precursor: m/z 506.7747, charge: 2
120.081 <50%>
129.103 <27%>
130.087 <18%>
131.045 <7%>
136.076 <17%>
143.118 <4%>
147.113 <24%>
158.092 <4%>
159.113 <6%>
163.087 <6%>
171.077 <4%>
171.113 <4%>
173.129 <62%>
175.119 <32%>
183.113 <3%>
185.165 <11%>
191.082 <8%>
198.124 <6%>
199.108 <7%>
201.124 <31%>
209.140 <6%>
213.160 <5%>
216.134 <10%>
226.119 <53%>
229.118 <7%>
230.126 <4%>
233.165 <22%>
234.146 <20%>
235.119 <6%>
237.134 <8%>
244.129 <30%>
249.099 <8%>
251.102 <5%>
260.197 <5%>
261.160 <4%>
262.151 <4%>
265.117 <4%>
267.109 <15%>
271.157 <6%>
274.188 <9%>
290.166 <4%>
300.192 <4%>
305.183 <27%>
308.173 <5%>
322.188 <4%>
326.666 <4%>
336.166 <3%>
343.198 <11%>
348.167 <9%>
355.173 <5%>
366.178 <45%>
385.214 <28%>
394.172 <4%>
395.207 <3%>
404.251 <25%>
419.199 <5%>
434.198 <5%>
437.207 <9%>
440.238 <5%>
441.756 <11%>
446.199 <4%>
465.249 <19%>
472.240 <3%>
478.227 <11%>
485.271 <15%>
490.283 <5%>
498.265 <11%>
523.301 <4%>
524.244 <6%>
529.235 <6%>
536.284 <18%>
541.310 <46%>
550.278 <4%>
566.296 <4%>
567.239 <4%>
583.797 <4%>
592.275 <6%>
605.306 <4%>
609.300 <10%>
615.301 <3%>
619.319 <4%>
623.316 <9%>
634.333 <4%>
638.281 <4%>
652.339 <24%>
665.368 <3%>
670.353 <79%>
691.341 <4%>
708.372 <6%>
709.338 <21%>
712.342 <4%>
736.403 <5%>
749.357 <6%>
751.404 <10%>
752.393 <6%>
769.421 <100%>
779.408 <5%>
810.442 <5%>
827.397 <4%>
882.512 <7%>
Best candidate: [Carbamyl]-SIVEHVASK - secure, 99%
Chemical formula: C43H73N13O15
Observed mass: 1011.535 Da
Order not shown by the fragments: none
What each peak is:
  129.103 y(1)-H2O
  130.087 y(1)-NH3
  131.045 b(1)
  143.118 internal-VA-CO
  147.113 y(1)
  171.113 internal-VA
  185.165 internal-IV-CO
  201.124 internal-VE-CO
  209.140 internal-HV-CO
  213.160 internal-IV
  216.134 a(2)
  226.119 b(2)-H2O
  229.118 internal-VE
  234.146 y(2)
  237.134 internal-HV
  244.129 b(2)
  249.099 internal-EH-H2O
  262.151 y(5)-H2O++
  267.109 internal-EH
  271.157 y(5)++
  305.183 y(3)
  308.173 internal-HVA
  343.198 b(3)
  348.167 internal-VEH-H2O
  366.178 internal-VEH
  385.214 y(7)++
  395.207 internal-HVAS
  404.251 y(4)
  441.756 y(8)++
  465.249 internal-VEHV
  472.240 b(4)
  498.265 prec-NH3++
  523.301 y(5)-H2O
  541.310 y(5)
  609.300 b(5)
  652.339 y(6)-H2O
  670.353 y(6)
  708.372 b(6)
  751.404 y(7)-H2O
  752.393 y(7)-NH3
  769.421 y(7)
  779.408 b(7)
  882.512 y(8)

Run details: The analysed material came from Homo sapiens. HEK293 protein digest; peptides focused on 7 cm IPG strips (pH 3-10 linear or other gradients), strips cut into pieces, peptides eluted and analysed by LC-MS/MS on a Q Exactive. Sample details: run type: fraction series; strain: HEK293; material: cells; dose: 250 µg peptide; fraction: 04. The enzyme used for digestion was trypsin. For these spectra the fragmentation method was HCD.